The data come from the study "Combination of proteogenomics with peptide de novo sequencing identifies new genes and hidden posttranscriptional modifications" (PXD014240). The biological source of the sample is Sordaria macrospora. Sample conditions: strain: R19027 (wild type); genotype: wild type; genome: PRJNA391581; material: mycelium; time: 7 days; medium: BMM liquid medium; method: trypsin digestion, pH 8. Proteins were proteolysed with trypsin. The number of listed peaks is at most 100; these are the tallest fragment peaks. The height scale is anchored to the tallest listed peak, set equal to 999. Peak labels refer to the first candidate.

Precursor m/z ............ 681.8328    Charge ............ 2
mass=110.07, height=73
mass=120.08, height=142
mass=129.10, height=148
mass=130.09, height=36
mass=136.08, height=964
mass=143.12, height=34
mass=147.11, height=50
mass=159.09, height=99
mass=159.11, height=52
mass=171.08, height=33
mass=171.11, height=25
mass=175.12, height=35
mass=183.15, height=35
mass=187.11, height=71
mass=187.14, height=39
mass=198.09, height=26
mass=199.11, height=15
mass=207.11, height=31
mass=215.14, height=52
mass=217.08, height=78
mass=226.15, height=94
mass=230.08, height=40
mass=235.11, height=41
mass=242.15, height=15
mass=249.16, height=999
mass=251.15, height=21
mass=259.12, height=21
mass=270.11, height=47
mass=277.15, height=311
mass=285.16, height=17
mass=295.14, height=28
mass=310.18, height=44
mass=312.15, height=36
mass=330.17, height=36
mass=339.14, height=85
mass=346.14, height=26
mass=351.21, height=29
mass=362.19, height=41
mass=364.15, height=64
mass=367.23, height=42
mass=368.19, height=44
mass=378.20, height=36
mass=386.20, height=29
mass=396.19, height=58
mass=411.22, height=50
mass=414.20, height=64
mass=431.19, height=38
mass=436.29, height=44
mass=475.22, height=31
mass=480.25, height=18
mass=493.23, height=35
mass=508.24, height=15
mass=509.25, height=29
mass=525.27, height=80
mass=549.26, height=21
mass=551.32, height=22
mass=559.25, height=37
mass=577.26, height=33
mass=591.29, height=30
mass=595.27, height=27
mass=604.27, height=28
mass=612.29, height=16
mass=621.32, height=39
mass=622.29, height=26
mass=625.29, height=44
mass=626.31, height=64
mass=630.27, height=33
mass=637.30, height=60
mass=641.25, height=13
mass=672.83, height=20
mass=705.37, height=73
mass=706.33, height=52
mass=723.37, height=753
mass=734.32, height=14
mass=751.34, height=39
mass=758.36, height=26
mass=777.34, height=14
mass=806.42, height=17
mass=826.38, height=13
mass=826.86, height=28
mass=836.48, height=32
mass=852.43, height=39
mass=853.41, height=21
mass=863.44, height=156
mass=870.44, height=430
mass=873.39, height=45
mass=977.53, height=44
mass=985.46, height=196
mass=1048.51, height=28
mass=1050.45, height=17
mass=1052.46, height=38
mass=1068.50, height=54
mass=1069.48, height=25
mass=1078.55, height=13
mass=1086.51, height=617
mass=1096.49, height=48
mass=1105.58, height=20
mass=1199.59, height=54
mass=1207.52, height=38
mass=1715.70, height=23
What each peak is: [(120.08, "immonium F"), (129.10, "y1-H2O"), (130.09, "y1-NH3"), (136.08, "immonium Y"), (147.11, "y1"), (171.11, "int. PT-CO"), (187.14, "int. LT-CO"), (199.11, "int. PT"), (215.14, "int. LT"), (217.08, "int. TD"), (249.16, "a2"), (277.15, "b2"), (310.18, "y2"), (312.15, "int. LTD-H2O"), (330.17, "int. LTD"), (346.14, "int. TDF-H2O"), (362.19, "y6^2+"), (364.15, "int. TDF"), (378.20, "b3"), (411.22, "y3"), (414.20, "int. PTNT"), (475.22, "b4-H2O"), (493.23, "b4"), (508.24, "y4-NH3"), (525.27, "y4"), (577.26, "int. PTNTY"), (591.29, "y10-H2O^2+"), (622.29, "b5-H2O"), (626.31, "y5"), (672.83, "precursor-H2O^2+"), (723.37, "y6"), (852.43, "y7-H2O"), (853.41, "y7-NH3"), (870.44, "y7"), (985.46, "y8"), (1068.50, "y9-H2O"), (1069.48, "y9-NH3"), (1086.51, "y9"), (1199.59, "y10")]
Best hit: YLTDFPTNTYK (0.99)
PTMs: none
Theoretical neutral mass: 1361.6503 Da
Backbone bonds with an ion: 10 of 10
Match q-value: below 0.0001
Species: Sordaria macrospora
Neutral mass: 1361.651 Da
Order taken from the database: none